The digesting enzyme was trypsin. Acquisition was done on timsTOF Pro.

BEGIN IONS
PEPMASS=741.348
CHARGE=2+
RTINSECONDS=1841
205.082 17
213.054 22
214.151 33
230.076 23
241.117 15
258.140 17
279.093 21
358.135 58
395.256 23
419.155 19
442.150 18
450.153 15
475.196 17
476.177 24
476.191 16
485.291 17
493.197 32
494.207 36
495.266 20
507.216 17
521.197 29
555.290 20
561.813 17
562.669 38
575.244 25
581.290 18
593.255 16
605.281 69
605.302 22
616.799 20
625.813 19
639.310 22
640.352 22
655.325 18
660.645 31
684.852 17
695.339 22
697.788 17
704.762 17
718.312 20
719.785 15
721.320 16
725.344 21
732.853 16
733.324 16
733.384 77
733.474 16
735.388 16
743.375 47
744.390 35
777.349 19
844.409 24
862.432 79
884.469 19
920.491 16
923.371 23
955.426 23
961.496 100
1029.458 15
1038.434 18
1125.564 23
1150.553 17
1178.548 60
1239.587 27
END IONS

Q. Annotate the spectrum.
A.
205.082: y_2
733.384: y_7
862.432: y_8
961.496: y_9
1239.587: y_11
358.135: b_4
521.197: b_5
1178.548: b_11
639.310: b_12^2+
844.409: y_8-H2O
1150.553: a_11

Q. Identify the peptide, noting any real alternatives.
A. GANDYVEKPFGVGE, almost certain, 99%

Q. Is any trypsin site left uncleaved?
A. Missed sites: 0.

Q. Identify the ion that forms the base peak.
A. Ion: y_9. m/z: 961.496. Corresponds to the last 9 residues (VEKPFGVGE), charge 1+.

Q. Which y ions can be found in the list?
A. y2, y7, y8, y9 and y11.